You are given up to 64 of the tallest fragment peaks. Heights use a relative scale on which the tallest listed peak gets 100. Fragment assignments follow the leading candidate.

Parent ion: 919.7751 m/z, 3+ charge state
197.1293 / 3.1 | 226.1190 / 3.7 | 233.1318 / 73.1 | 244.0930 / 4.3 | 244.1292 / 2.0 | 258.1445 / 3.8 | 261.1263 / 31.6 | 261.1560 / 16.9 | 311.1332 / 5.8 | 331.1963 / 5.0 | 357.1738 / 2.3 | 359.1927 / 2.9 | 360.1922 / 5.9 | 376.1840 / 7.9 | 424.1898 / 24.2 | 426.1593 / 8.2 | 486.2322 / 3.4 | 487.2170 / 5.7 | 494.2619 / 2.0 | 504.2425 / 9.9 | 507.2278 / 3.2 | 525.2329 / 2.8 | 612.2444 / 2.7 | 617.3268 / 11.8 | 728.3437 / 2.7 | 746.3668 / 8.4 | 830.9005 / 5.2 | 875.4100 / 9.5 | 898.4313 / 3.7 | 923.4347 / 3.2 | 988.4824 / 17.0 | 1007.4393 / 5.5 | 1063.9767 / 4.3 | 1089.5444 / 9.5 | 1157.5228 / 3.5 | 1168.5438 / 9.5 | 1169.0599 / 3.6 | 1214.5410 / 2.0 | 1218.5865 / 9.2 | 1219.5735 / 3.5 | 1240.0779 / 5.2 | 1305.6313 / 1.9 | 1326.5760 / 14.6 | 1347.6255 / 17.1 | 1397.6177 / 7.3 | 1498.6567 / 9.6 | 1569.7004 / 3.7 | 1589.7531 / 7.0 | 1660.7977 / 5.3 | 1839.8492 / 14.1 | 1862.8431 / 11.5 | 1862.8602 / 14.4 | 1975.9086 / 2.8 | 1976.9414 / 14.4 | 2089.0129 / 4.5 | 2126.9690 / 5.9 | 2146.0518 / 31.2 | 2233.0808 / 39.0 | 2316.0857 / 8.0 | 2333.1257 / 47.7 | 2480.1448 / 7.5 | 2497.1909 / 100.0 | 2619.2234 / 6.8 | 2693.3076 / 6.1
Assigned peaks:
- y2 +NK, 261.1560
- y3 +D, 376.1840
- y4 +Q, 504.2425
- y5 +L, 617.3268
- y6 +E, 746.3668
- y7 +E, 875.4100
- y8 +L, 988.4824
- y9 +T, 1089.5444
- y10 +E, 1218.5865
- y11 +E, 1347.6255
- y13 +NK, 1589.7531
- y14 +A, 1660.7977
- y14++, 830.9005
- y16 +SD, 1862.8602
- y17 +I, 1975.9086
- y18 +I, 2089.0129
- y19 +G, 2146.0518
- y20 +S, 2233.0808
- y23++ +IYT, 1305.6313
- b2 +M(+15.99)I, 261.1263
- b3 +Y, 424.1898
- b4 +T, 525.2329
- b11, 1168.5438
- b22, 2497.1909
- y2-NH3, 244.1292
- y4-H2O, 486.2322
- y4-NH3, 487.2170
- y6-H2O, 728.3437
- y16-NH3++, 923.4347
- y21-H2O, 2316.0857
- b2-CH4SO, 197.1293
- b3-CH4SO, 360.1922
- b4-H2O, 507.2278
- b22-NH3, 2480.1448
- b22-H2O++, 1240.0779
- a2, 233.1318
- int(QD), 244.0930
- int(KE), 258.1445
- int(LQD), 357.1738
- int(TSGI), 359.1927
Rank 1: M(+15.99)IYTSGIISDANKEETLEELQDNK, probability 0.99
Modifications: oxidation on M1
Calculated mass: 2756.3062 Da
Error: -1.0 ppm
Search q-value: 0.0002
Source protein: sphingolipid C(9)-methyltransferase (SMACR_02133, A0A8S8ZW78)
Location: 226-249
Precursor neutral mass: 2756.303 Da
Order not fixed by the main ion series: S9-D10, N12-K13, N23-K24

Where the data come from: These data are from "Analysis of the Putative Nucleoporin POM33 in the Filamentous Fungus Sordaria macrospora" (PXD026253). Species: Sordaria macrospora. The digesting enzyme was trypsin. Data acquired on Q Exactive HF. The software merged each recognised isotope cluster into one peak at charge 1.